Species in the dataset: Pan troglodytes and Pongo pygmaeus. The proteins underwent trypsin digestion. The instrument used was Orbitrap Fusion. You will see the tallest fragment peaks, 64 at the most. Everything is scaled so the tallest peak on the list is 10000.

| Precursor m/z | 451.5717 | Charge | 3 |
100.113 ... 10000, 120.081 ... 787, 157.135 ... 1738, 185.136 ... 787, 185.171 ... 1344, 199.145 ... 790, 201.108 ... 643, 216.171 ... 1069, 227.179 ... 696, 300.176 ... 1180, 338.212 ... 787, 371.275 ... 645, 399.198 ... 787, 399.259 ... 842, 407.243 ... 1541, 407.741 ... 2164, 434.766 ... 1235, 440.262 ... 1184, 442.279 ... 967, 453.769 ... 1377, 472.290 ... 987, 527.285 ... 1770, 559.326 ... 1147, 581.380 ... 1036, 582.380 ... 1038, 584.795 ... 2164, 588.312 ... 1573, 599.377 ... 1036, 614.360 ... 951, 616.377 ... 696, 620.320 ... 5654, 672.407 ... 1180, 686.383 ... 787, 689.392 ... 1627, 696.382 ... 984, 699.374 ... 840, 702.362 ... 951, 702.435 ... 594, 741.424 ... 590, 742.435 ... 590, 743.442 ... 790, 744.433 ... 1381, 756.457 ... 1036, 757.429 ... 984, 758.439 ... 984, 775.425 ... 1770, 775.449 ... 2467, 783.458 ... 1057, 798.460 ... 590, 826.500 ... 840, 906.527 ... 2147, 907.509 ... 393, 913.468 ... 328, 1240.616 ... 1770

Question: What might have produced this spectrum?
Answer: {"IADM(ox)PLHSPLSR": "99%"}

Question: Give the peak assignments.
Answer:
mz,ion
472.290,y4
559.326,y5
696.382,y6
906.527,y8
453.769,y8²⁺
527.285,y9²⁺
584.795,y10²⁺
620.320,y11²⁺
157.135,a2

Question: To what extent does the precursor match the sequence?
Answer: The expected m/z is 451.5712, making the error +1.1 ppm.